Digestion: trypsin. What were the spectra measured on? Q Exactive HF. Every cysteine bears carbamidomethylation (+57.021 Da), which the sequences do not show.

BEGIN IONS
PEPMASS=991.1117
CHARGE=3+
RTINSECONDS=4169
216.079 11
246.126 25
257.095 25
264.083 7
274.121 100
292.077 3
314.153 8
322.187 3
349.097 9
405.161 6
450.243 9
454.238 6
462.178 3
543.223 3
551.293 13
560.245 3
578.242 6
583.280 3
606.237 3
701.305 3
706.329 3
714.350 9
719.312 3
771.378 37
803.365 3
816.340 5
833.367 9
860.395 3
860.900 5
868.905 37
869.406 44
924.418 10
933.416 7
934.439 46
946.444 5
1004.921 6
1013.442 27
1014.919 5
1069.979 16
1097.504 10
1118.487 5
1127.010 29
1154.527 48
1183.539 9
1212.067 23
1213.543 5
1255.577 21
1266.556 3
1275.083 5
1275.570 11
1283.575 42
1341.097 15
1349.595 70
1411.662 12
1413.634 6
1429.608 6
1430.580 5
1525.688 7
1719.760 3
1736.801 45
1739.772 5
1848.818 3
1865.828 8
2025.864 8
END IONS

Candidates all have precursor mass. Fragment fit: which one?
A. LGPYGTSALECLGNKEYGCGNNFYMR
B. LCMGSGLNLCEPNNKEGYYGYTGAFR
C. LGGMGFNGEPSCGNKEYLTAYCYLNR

Choice B, LCMGSGLNLCEPNNKEGYYGYTGAFR. Matched b and y ions by option: 1 for A, 32 for B and 1 for C.

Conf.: firm, 99%
Labelled peaks:
ion	m/z
y(2)	322.187
y(4)	450.243
y(5)	551.293
y(6)	714.350
y(7)	771.378
y(8)	934.439
y(9)	1097.504
y(10)	1154.527
y(11)	1283.575
y(12)	1411.662
y(12)++	706.329
y(13)	1525.688
y(15)	1736.801
y(15)++	868.905
y(16)	1865.828
y(16)++	933.416
y(17)	2025.864
y(17)++	1013.442
y(18)++	1069.979
y(19)++	1127.010
y(20)++	1183.539
y(21)++	1212.067
y(22)++	1255.577
y(24)++	1349.595
y(25)++	1429.608
b(2)	274.121
b(3)	405.161
b(4)	462.178
b(6)	606.237
b(7)	719.312
b(8)	833.367
b(9)	946.444
y(11)-NH3	1266.556
y(15)-NH3	1719.760
y(15)-NH3++	860.395
y(16)-NH3	1848.818
y(16)-H2O++	924.418
y(17)-NH3++	1004.921
y(19)-NH3++	1118.487
y(23)-H2O++	1275.083
y(23)-NH3++	1275.570
y(24)-NH3++	1341.097
b(7)-H2O	701.305
b(8)-NH3	816.340
a(2)	246.126
a(6)	578.242
internal CM-CO	264.083
internal CM	292.077
internal CMG	349.097
internal PNNK	454.238
internal PNNKE	583.280
y(15)-NH3++ iso1	860.900
y(15)++ iso1	869.406